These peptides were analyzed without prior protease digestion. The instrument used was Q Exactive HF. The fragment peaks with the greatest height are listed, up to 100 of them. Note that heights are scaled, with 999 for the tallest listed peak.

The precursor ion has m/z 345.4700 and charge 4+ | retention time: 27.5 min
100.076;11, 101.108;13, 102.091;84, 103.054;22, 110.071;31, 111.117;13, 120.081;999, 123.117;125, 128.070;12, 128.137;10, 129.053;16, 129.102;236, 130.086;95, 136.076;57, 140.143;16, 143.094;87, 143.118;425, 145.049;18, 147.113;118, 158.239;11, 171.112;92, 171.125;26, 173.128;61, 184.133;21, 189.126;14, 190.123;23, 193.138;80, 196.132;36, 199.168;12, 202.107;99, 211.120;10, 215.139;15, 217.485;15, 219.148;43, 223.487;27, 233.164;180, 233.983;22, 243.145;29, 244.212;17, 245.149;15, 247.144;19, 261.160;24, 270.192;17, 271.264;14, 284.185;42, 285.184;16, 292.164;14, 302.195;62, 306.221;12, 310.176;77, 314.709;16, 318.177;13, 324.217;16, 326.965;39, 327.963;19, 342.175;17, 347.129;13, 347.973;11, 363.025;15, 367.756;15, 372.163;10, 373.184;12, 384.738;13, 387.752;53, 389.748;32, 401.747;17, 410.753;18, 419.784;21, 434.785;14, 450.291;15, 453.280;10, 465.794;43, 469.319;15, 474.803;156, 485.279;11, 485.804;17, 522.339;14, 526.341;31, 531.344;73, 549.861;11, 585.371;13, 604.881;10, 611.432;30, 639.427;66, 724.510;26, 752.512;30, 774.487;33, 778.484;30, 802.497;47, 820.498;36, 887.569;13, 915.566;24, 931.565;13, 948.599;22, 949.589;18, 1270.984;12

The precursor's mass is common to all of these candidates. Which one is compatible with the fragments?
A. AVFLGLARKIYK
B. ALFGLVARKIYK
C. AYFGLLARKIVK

It is A, AVFLGLARKIYK. For the b and y ions, the match counts are 10 for A, 4 for B and 1 for C.

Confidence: confident, 99%
Fragment assignments: 147.113 -> y1, 310.176 -> y2, 778.484 -> y6, 389.748 -> y6++, 948.599 -> y8, 474.803 -> y8++, 531.344 -> y9++, 604.881 -> y10++, 171.112 -> b2, 318.177 -> b3, 129.102 -> y1-H2O, 130.086 -> y1-NH3, 292.164 -> y2-H2O, 931.565 -> y8-NH3, 526.341 -> b10-H2O++, 143.118 -> a2, 219.148 -> VF-CO internal, 233.164 -> FL-CO internal, 247.144 -> VF internal, 261.160 -> FL internal, 101.108 -> imm(K), 120.081 -> imm(F), 136.076 -> imm(Y)